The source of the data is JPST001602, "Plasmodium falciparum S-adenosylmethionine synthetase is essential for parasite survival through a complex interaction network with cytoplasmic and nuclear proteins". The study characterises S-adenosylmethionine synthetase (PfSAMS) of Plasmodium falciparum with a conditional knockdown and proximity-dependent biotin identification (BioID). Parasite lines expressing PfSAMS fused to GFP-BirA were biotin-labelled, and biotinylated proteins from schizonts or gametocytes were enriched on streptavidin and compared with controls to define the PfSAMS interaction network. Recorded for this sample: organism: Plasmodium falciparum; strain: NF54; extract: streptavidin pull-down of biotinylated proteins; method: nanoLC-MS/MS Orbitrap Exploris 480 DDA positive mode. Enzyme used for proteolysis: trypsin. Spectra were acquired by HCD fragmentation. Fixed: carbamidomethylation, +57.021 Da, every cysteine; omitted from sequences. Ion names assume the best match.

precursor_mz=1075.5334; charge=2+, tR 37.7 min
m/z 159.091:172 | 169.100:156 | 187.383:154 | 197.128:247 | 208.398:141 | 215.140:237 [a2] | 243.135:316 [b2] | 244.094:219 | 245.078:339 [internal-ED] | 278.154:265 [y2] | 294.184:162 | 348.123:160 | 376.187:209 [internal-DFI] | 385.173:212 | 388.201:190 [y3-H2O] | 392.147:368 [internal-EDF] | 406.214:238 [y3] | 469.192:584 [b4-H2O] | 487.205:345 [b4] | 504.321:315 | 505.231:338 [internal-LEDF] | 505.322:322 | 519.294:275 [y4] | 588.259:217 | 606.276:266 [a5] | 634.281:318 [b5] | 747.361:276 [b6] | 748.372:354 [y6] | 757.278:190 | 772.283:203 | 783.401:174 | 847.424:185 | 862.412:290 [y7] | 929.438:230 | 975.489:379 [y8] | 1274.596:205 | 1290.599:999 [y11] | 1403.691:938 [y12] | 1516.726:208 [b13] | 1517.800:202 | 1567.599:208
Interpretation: ELEDFILSNNLNNDIQMK (99%)
PTMs: none
Elemental formula: C92H148N24O33S
Calculated monoisotopic mass: 2149.0361 Da
Precursor mass error: +7.5 ppm
Explained intensity: 65%
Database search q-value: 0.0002
Neutral mass: 2149.052 Da